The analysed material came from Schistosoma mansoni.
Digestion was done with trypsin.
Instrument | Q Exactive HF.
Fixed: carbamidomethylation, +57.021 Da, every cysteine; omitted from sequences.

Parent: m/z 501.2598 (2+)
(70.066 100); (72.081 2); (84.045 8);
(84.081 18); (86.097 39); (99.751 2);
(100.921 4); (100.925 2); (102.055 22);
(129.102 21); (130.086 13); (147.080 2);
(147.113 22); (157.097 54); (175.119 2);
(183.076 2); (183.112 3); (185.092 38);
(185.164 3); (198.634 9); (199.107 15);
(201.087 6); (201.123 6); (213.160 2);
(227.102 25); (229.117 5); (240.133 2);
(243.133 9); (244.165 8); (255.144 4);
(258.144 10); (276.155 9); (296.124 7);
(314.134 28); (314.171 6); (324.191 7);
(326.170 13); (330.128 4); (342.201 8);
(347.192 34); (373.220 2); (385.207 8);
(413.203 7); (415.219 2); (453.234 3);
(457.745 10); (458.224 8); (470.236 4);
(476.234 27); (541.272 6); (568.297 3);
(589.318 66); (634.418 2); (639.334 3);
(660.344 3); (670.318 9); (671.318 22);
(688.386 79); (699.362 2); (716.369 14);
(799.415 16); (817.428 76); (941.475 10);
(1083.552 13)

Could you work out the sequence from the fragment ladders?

For precursor m/z 501.2598 and charge 2+: neutral mass 1000.505 Da.

The y series is read from the C-terminus and starts from water plus a proton (19.018):
y1 147.113: +128.095 = K
y2 276.155: +129.042 = E
y3 347.192: +71.037 = A
y4 476.234: +129.042 = E
y5 589.318: +113.084 = L/I
y6 688.386: +99.068 = V
y7 817.428: +129.042 = E
Step from the final y ion to the whole peptide (MH+): 184.08 = tentatively P + S, order unknown

b series (read from the N-terminus; start 1.007, a proton):
b2 185.092: +184.085 = tentatively P + S, order unknown
b3 314.134: +129.042 = E
b4 413.203: +99.069 = V

Combined: (184.085 Da)EVLEAEK. These steps give only the mass of each gap. L stands for leucine or isoleucine, which have the same mass.

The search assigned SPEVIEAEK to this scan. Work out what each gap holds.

184.085 Da is SP, whose residues add up to 184.085.
Its calculated mass is 1000.508 Da, and the precursor gives 1000.505.

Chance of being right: 99%
Assignments:
y1 147.11
y2 276.16
y3 347.19
y4 476.23
y5 589.32
y6 688.39
y7 817.43
y8^2 457.75
b2 185.09
b3 314.13
b4 413.20
y1-H2O 129.10
y1-NH3 130.09
y2-H2O 258.14
y4-H2O 458.22
y7-H2O 799.42
b3-H2O 296.12
a2 157.10
a4 385.21
internal EA-H2O 183.08
internal VI-CO 185.16
internal PE-CO 199.11
internal EA 201.09
internal EV-CO 201.12
internal VI 213.16
internal PE 227.10
internal EV 229.12
internal IE 243.13
internal IEA 314.17
internal EVI-H2O 324.19
internal PEV 326.17
internal EAE 330.13
internal EVI 342.20
internal PEVIE 568.30
internal PEVIEA 639.33
immonium P 70.07
immonium V 72.08
immonium E-H2O 84.05
immonium K-NH3 84.08
immonium L/I 86.10
immonium E 102.06